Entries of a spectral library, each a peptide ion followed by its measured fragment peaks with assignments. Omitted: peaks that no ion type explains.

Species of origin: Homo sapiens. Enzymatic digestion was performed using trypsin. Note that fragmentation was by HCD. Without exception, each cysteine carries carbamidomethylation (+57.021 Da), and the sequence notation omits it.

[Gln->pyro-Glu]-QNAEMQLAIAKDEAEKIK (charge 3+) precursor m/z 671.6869
129.103 (int. 34) y1-H2O,
147.113 (int. 15) y1,
201.088 (int. 30) internal AE,
226.083 (int. 32) b2,
242.150 (int. 12) internal QL,
245.077 (int. 19) internal DE,
260.107 (int. 20) internal MQ,
260.198 (int. 12) y2,
269.126 (int. 24) a3,
297.120 (int. 61) b3,
373.191 (int. 13) internal MQL,
398.170 (int. 12) a4,
409.139 (int. 24) b4-NH3,
426.164 (int. 59) b4,
480.773 (int. 12) y8 2+,
516.294 (int. 25) y9 2+,
572.836 (int. 26) y10 2+,
608.353 (int. 37) y11 2+,
664.895 (int. 50) y12 2+,
728.924 (int. 44) y13 2+,
794.446 (int. 100) y14 2+,
798.346 (int. 13) b7,
832.446 (int. 24) y7,
849.963 (int. 16) y15-H2O 2+,
858.968 (int. 37) y15 2+,
894.485 (int. 11) y16 2+,
960.539 (int. 15) y8,
1031.574 (int. 29) y9
Match confidence: 99%

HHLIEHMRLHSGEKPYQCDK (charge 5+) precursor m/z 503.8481
251.152 (int. 15) b4 2+,
267.109 (int. 9) y4-NH3 2+,
275.125 (int. 35) b2,
306.671 (int. 12) b5-H2O 2+,
370.199 (int. 24) b3-H2O,
388.208 (int. 29) b3,
405.675 (int. 17) y6 2+,
422.172 (int. 15) y3,
500.241 (int. 10) p-H2O 5+,
500.444 (int. 21) p-NH3 5+,
500.647 (int. 22) p-NH3 5+ 13C,
500.844 (int. 16) p-NH3 5+ 13C2,
501.295 (int. 10) b4,
533.199 (int. 14) y4-NH3,
550.229 (int. 8) y4,
583.611 (int. 10) y14 3+,
583.946 (int. 12) y14 3+ 13C,
606.268 (int. 12) y10 2+,
612.335 (int. 100) b5-H2O,
629.295 (int. 17) y15 3+,
630.337 (int. 13) b5,
710.011 (int. 8) y17 3+,
713.290 (int. 16) y5,
810.345 (int. 47) y6
Match confidence: 99%